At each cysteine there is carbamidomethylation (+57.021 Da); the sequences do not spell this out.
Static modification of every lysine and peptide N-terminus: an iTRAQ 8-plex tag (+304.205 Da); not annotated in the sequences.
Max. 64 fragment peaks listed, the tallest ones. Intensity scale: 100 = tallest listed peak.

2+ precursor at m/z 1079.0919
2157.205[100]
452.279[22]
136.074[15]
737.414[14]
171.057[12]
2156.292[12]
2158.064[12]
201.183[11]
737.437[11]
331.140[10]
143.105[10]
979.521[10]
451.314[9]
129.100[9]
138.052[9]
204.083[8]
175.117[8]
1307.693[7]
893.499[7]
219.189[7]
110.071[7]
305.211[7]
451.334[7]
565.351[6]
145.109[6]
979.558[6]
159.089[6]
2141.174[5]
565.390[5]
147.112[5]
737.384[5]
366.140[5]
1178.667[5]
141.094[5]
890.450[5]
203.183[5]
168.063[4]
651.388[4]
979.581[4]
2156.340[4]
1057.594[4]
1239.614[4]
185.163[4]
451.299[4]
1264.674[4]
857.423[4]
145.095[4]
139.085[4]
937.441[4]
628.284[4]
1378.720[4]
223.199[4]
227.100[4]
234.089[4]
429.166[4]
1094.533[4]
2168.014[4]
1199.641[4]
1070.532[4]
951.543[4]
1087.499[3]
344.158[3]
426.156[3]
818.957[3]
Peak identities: y1 +K = 451.314 | y3 +AE = 651.388 | y5 +NQ = 893.499 | y7 +VW = 1178.667 | y8 +E = 1307.693 | b1 +F = 452.279 | b4 +LGD = 737.414 | b6 +IE = 979.558 | b8 +VW = 1264.674 | b9 +N = 1378.720 | a6 = 951.543 | immonium W = 159.089 | tag ion = 305.211
Candidates, best first:
* FLGDIEVWNQAEK, 99%
Modifications: only the fixed ones; Mass error: -1.6 ppm; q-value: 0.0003; Protein match: threonine--tRNA ligase (TARS1, A0ABI7Z6J8); Position in protein: 505-517; Species: Felis catus; Observed mass: 2156.169 Da

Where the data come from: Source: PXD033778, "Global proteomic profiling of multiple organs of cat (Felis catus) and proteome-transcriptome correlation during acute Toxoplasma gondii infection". Sample from Felis catus. Sample conditions: time: 7 days post-infection. Protease used: trypsin. The data come from TripleTOF 5600.